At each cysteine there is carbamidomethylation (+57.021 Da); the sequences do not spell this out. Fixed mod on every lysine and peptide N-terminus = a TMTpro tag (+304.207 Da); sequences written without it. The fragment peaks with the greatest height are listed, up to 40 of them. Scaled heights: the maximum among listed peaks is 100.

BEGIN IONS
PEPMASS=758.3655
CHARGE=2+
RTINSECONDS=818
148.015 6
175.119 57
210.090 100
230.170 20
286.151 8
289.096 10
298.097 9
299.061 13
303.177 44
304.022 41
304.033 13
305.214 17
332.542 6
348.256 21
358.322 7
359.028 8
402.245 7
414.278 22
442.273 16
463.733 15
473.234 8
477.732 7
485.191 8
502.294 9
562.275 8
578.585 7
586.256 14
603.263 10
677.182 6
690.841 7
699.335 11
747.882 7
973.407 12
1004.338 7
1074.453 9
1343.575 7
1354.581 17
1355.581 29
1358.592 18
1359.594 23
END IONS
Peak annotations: 175.119 y1; 289.096 CGA internal; 305.214 tag ion; 402.245 y4; 414.278 a1; 442.273 b1; 477.732 b6 2+; 562.275 y5; 586.256 b8 2+; 699.335 y6; 973.407 y9; 1074.453 y10
Putative peptide: HTGGCHCGAVR
Certainty: 0.99
Molecular formula: C54[13C]7H99N21[15N]2O18S2
Calculated monoisotopic mass: 1514.7155 Da
Error: +0.6 ppm
Bonds covered: 7 of 10
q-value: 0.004
Precursor neutral mass: 1514.716 Da
Order not fixed by the main ion series: G3-C5, A9-V10

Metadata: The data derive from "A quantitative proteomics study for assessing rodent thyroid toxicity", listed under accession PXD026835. Biological source: Rattus norvegicus. Male Wistar rats were fed the direct thyroid toxicant propylthiouracil or the indirect toxicant phenytoin at two doses for 2 or 4 weeks, or 4 weeks plus 2 weeks recovery, with vehicle-diet controls, to study thyroid toxicity by multi-omics. Liver and thyroid proteomes were measured in TMTpro 16-plex mixes, each combining treatment groups, controls and a pooled reference. The runs here are the two fractions of one liver TMT mix. Recorded for this sample: strain: Wistar (RjHan:WI), male; material: liver; fraction: 1. The proteins were cleaved with trypsin. Acquisition details: instrument Q Exactive HF, fragmentation HCD.